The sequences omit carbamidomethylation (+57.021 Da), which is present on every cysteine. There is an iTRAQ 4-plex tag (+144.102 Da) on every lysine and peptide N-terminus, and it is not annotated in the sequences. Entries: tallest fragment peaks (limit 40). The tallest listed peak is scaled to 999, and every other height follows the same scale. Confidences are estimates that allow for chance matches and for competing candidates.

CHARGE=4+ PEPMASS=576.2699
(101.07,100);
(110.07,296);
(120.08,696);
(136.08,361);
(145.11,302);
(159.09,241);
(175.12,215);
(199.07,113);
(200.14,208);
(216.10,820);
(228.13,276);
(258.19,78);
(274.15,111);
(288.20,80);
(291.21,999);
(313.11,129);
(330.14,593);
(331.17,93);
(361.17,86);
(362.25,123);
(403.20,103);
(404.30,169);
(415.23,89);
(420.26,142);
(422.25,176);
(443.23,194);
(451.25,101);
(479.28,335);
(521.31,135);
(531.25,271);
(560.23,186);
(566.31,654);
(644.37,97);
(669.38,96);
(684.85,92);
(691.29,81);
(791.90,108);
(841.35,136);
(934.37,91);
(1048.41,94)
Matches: {"EEQCQDNAELDFISGMK": "very strong"}
Modified residues: only the fixed ones; Error: +0.4 ppm; Cleavages seen: 10 of 16; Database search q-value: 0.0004; From protein: A-kinase anchor protein 4 (Akap4, Q60662); Protein positions: 673-689
Fragment matches:
y(1): 291.21
y(2): 422.25
y(3): 479.28
y(4): 566.31
y(11)++: 684.85
b(1): 274.15
b(2): 403.20
b(3): 531.25
b(4): 691.29
b(6): 934.37
b(7): 1048.41
immonium Q: 101.07
immonium F: 120.08
whole tag: 145.11

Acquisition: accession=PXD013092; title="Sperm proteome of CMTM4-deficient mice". Species of origin: Mus musculus. Conditions of this sample: material: sperm; itraq mix: Cmtm4 knockout and wild type. For digestion, trypsin was used. Spectra were acquired on Q Exactive.